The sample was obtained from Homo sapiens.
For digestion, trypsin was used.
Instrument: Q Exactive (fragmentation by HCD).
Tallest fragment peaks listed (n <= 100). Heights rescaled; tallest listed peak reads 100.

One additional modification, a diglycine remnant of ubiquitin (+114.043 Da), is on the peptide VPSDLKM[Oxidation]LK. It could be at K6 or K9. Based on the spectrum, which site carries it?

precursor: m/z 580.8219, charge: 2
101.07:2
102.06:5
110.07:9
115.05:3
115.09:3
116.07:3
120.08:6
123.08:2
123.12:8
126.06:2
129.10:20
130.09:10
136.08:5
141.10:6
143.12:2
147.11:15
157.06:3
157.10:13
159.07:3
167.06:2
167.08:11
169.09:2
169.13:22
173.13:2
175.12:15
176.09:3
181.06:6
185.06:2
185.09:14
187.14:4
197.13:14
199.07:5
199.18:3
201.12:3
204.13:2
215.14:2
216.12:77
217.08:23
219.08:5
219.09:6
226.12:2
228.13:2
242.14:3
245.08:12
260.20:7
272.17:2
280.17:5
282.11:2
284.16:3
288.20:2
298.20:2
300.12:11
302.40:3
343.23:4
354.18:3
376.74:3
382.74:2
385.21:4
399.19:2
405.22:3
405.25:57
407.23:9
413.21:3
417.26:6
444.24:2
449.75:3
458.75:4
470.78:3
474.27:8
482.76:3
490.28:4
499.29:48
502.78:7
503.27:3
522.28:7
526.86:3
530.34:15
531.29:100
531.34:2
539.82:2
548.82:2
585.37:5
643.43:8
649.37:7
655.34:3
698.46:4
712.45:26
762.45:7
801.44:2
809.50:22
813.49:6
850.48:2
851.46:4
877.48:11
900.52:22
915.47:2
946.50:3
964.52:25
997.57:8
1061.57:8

K6, not K9, is consistent with y1 at 147.11, y2 at 260.20 and y3 at 407.23. The site of modification is K6; the peptide is VPSDLK[GG]M[Oxidation]LK.

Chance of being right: 0.99
Peak assignments: [(129.10, "y1-H2O"), (130.09, "y1-NH3"), (147.11, "y1"), (169.13, "a2"), (197.13, "b2"), (260.20, "y2"), (282.11, "PSD-H2O internal"), (284.16, "b3"), (300.12, "PSD internal"), (343.23, "y3-CH4SO"), (399.19, "b4"), (407.23, "y3"), (413.21, "PSDL internal"), (482.76, "y7++"), (499.29, "y8-CH4SO++"), (522.28, "y8-H2O++"), (531.29, "y8++"), (548.82, "p-CH4SO++"), (585.37, "y4-CH4SO"), (649.37, "y4"), (655.34, "PSDLK[GG] internal"), (698.46, "y5-CH4SO"), (762.45, "y5"), (813.49, "y6-CH4SO"), (877.48, "y6"), (900.52, "y7-CH4SO"), (946.50, "y7-H2O"), (964.52, "y7"), (997.57, "y8-CH4SO"), (1061.57, "y8")]